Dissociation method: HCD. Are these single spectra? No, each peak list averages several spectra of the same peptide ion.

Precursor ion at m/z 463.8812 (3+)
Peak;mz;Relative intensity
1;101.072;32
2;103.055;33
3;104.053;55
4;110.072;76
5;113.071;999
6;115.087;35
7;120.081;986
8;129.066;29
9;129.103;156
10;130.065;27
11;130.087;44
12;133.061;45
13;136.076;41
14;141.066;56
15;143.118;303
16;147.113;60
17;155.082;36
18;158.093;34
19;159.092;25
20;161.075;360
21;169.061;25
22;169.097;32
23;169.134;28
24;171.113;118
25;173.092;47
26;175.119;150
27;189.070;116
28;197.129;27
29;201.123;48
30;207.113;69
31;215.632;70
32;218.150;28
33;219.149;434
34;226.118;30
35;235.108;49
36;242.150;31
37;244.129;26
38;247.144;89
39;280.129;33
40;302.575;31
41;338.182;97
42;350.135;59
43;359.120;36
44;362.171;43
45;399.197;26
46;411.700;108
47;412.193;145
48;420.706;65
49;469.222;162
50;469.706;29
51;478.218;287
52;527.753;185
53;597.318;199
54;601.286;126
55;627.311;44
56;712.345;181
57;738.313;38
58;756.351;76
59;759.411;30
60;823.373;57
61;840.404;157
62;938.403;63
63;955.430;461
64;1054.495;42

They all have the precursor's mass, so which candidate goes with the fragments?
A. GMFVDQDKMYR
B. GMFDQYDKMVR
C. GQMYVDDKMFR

The answer is GMFVDQDKMYR, option A. Matching the b and y ions to the spectrum gives 13 for A, 5 for B and 2 for C.

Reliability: 0.99
Matched peaks: 101.072 [imm(Q)], 104.053 [imm(M)], 120.081 [imm(F)], 136.076 [imm(Y)], 158.093 [y1-NH3], 161.075 [a2], 175.119 [y1], 189.070 [b2], 219.149 [int(FV-CO)], 244.129 [int(DK)], 247.144 [int(FV)], 338.182 [y2], 359.120 [int(DQD)], 362.171 [int(FVD)], 411.700 [y6-H2O++], 412.193 [y6-NH3++], 420.706 [y6++], 469.222 [y3], 469.706 [y7-NH3++], 478.218 [y7++], 527.753 [y8++], 597.318 [y4], 601.286 [y9++], 712.345 [y5], 823.373 [y6-NH3], 840.404 [y6], 938.403 [y7-NH3], 955.430 [y7], 1054.495 [y8]